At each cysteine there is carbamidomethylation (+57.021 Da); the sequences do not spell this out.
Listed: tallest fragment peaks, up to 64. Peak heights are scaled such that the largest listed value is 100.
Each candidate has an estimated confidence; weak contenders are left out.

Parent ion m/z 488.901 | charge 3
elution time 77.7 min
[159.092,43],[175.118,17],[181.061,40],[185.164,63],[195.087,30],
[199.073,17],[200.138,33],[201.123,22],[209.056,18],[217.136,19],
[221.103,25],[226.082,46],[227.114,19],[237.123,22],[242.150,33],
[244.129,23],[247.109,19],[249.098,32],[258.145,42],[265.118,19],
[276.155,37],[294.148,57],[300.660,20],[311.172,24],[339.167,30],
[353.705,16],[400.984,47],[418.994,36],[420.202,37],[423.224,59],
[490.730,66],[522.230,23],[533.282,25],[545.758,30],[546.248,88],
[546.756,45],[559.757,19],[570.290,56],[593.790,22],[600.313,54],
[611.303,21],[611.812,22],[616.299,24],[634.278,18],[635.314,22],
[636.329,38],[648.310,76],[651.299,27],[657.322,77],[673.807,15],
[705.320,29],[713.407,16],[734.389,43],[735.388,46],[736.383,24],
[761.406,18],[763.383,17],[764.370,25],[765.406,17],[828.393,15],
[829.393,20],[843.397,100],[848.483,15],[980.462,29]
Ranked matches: {"ENLQHWSFFEK": "99%"}
Modifications: none; Chemical formula: C69H93N17O19; Calculated monoisotopic mass: 1463.6834 Da; Explained intensity: 34%; Bond coverage: 7 of 10; Residues whose order the peaks leave open: E1-N2, L3-Q4, E10-K11
Peaks accounted for: 276.155 y2 +EK, 423.224 y3 +F, 570.290 y4 +F, 657.322 y5 +S, 843.397 y6 +W, 980.462 y7 +H, 490.730 y7²⁺, 611.303 y9²⁺ +LQ, 258.145 y2-H2O, 545.758 y8-H2O²⁺, 546.248 y8-NH3²⁺, 226.082 b2-H2O, 339.167 b3-H2O, 159.092 W immonium

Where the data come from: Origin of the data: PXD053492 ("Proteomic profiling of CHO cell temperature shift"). The specimen is from Cricetulus griseus. The sample: strain: CHO-K1 (monoclonal antibody producing); material: cells; medium: SFM-II; treatment: 37 °C (no shift). The protease here was trypsin. Spectra were acquired by HCD fragmentation; the instrument was Orbitrap Eclipse.